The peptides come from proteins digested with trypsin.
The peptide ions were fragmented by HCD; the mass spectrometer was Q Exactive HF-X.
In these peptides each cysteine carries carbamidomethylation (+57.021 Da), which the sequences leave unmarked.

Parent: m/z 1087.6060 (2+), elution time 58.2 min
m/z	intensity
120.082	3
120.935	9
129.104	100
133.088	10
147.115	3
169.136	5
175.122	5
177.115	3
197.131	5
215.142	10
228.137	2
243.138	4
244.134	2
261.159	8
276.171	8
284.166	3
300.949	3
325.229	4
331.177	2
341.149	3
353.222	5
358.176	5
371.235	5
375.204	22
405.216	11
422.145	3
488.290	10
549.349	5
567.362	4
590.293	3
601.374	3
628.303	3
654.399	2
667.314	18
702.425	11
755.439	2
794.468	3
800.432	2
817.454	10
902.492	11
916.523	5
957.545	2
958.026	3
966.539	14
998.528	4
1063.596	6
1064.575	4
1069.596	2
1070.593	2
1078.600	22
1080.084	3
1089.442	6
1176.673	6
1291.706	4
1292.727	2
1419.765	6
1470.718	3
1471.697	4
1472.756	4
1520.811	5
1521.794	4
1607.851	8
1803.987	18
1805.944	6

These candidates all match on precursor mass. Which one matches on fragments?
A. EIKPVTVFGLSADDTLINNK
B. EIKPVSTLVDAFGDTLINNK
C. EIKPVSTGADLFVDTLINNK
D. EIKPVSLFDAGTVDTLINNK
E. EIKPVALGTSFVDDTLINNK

Pick C, EIKPVSTGADLFVDTLINNK.

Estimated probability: 99%
Fragment matches: {"y1-H2O": 129.104, "y3": 375.204, "parent-H2O++": 1078.600, "y17": 1803.987, "y18++": 966.539, "y17++": 902.492, "y6": 702.425, "y4": 488.290, "y7": 817.454, "a2": 215.142, "y15": 1607.851, "y2": 261.159, "y9": 1063.596, "y10": 1176.673, "y13": 1419.765, "y8": 916.523, "b5-H2O": 549.349, "int PV": 197.131, "b3-H2O": 353.222, "y14": 1520.811, "b3": 371.235, "int PV-CO": 169.136, "y3-NH3": 358.176, "int KPV": 325.229, "b5": 567.362, "b2": 243.138, "y11": 1291.706, "b10": 998.528, "y18-NH3++": 958.026, "y1": 147.115, "y5": 601.374, "imm. F": 120.082, "int PVS": 284.166, "y2-NH3": 244.134, "int IN": 228.137, "b7": 755.439, "y7-NH3": 800.432}